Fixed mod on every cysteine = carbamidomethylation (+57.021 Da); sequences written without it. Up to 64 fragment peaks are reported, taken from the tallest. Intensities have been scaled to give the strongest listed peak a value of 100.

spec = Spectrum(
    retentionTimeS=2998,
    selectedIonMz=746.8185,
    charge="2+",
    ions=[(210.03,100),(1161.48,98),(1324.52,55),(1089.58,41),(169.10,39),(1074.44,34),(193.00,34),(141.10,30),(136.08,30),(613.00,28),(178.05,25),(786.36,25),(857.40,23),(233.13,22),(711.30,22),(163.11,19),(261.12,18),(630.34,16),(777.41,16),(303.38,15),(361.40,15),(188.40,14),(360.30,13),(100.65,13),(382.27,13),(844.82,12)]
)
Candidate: APYSGCAMGEFFR
Certainty: 99%
Modified residues: only the fixed ones; Chemical formula: C66H93N17O19S2; Share of listed intensity explained: 49%; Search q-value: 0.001
Matched peaks: {"y10": 1161.48, "y11": 1324.52, "b2": 169.10, "y9": 1074.44, "a2": 141.10, "Imm-Y": 136.08, "y6": 786.36, "y7": 857.40, "y12++": 711.30, "int. PY": 261.12}

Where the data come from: Proteolytic enzyme: trypsin. The peptide ions were fragmented by HCD; the mass spectrometer was Q Exactive.